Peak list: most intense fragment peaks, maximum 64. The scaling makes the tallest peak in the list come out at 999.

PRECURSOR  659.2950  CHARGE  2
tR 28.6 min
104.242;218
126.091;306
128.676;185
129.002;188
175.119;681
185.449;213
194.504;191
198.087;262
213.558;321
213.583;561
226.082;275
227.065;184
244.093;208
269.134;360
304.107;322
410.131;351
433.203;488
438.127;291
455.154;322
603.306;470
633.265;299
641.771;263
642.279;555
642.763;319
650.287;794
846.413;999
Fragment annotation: y6 846.413; precursor-18(2+) 650.287; y1 175.119; y3 433.203; y4 603.306; b4-17 455.154; Imm-K(ac)-17 126.091; b2-18 226.082; b2 244.093; b2-17 227.065
Top hit: QDNNWGK(ac)EER
ID confidence: 99%
Also possible: none found
Elemental formula: C54H80N18O21; Monoisotopic mass: 1316.5745 Da; Precursor error: +0.7 ppm; Source protein: Galectin-3 (Lgals3, P16110); Position in protein: 191-200; Protein's organism: Mus musculus; Neutral mass: 1316.575 Da; Order not fixed by the main ion series: Q1-D2, W5-G6

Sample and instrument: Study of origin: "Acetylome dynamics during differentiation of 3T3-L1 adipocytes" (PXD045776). Biological source: Mus musculus. Conditions of this sample: strain: 3T3-L1; material: differentiating adipocyte cells; extract: acetyl-lysine peptide immunoaffinity enrichment. For digestion, trypsin was used. Instrument used: Q Exactive HF.